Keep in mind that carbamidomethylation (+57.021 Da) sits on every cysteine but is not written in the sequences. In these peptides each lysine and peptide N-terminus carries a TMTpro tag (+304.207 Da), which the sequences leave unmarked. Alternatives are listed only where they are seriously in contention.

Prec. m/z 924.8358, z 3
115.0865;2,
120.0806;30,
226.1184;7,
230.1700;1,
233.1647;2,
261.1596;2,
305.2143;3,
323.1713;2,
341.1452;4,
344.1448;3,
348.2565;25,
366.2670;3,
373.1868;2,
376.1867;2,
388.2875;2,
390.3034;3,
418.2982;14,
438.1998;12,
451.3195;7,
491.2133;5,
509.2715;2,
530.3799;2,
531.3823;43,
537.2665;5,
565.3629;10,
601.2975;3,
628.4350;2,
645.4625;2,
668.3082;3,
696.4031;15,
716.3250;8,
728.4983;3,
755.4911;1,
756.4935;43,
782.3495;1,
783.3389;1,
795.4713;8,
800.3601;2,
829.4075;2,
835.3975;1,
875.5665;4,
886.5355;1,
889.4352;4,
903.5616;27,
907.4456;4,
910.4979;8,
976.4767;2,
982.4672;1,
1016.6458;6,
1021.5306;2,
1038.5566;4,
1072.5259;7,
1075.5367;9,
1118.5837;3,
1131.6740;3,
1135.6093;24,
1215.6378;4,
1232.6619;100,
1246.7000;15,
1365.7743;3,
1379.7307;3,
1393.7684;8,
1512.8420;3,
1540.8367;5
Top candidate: ILPQFLDDFFPPQDVMNK
Reliability: 99%
Calculated monoisotopic mass: 2771.4854 Da; Mass error: +0.1 ppm; Explained intensity: 86%; Backbone bonds with an ion: 17 of 17; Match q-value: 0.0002; Protein match: Huntingtin (Htt, P51111); Position in protein: 2947-2964; Taxon: Rattus norvegicus; Measured neutral mass: 2771.486 Da; Order not fixed by the main ion series: none
Matched peaks: imm(F) at 120.0806, internal PQ at 226.1184, internal FL-CO at 233.1647, internal FL at 261.1596, tag ion at 305.2143, internal PPQ at 323.1713, internal PQD at 341.1452, internal LDD at 344.1448, internal PQF at 373.1868, internal FLD at 376.1867, a1 at 390.3034, b1 at 418.2982, internal PPQD at 438.1998, y1 at 451.3195, internal FLDD at 491.2133, b2 at 531.3823, internal PPQDV at 537.2665, y2 at 565.3629, internal PQFLD at 601.2975, b3 at 628.4350, internal PPQDVM at 668.3082, y3 at 696.4031, internal PQFLDD at 716.3250, a4 at 728.4983, b4 at 756.4935, y4 at 795.4713, a5 at 875.5665, b5-NH3 at 886.5355, b5 at 903.5616, y5 at 910.4979, b6 at 1016.6458, y6-NH3 at 1021.5306, y6 at 1038.5566, y7-NH3 at 1118.5837, b7 at 1131.6740, y7 at 1135.6093, y8-NH3 at 1215.6378, y8 at 1232.6619, b8 at 1246.7000, a9 at 1365.7743, y9 at 1379.7307, b9 at 1393.7684, a10 at 1512.8420, b10 at 1540.8367

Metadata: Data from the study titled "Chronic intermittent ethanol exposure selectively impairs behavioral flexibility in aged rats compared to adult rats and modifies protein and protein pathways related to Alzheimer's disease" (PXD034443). The sample was prepared from Rattus norvegicus. Sample conditions: material: hippocampus; time: aged (70 weeks old at start); tmt mix: ethanol gavage and water gavage rats; fraction: 14. The digest was prepared with trypsin. Instrument | Q Exactive HF.